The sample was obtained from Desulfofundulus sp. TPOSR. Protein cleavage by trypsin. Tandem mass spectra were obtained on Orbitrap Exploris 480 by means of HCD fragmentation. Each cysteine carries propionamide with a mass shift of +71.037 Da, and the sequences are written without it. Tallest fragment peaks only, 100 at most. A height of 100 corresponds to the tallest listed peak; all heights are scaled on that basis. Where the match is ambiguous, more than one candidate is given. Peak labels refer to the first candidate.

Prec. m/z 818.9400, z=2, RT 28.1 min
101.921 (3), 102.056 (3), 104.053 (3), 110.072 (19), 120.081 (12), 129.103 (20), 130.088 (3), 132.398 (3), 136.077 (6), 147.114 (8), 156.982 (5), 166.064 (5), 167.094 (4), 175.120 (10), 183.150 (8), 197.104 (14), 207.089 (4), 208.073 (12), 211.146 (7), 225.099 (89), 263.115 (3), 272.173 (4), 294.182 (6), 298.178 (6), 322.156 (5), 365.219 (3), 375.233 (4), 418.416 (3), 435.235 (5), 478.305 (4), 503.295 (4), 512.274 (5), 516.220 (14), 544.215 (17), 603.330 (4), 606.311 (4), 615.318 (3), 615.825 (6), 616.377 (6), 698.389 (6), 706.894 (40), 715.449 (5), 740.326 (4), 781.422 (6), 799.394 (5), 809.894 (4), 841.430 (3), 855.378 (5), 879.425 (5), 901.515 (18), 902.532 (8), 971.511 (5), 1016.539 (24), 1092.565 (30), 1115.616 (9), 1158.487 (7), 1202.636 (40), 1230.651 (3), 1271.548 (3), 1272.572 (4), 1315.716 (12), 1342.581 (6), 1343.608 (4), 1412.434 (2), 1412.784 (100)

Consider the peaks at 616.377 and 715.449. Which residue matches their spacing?
That is a gap of 99.072, so it matches valine (V) (residue mass 99.068).

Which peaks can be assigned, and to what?
175.120 y1; 375.233 y3; 503.295 y4; 616.377 y5; 715.449 y6; 901.515 y8; 1016.539 y9; 1115.616 y10; 1202.636 y11; 1315.716 y12; 1412.784 y13; 706.894 y13++; 225.099 b2; 322.156 b3; 435.235 b4; 698.389 y13-NH3++; 207.089 b2-H2O; 603.330 b6-H2O; 197.104 a2; 183.150 int(PL-CO); 211.146 int(PL); 298.178 int(PLS); 512.274 int(PLSVD); 102.056 E immonium; 110.072 H immonium

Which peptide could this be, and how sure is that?
SHPLSVDGEVLQSIR
Assignment confidence: 99%

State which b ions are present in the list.
b2, b3 and b4.

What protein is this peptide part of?
RNase adapter RapZ (rapZ, A0A6N7IQE7, Desulfofundulus thermobenzoicus), residues 108 to 122; it is shared, with other genes numbering 1.

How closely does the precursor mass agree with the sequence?
Against the calculated m/z of 818.9363, the error is +4.5 ppm.

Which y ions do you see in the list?
y1, y3, y4, y5, y6, y8, y9, y10, y11, y12 and y13.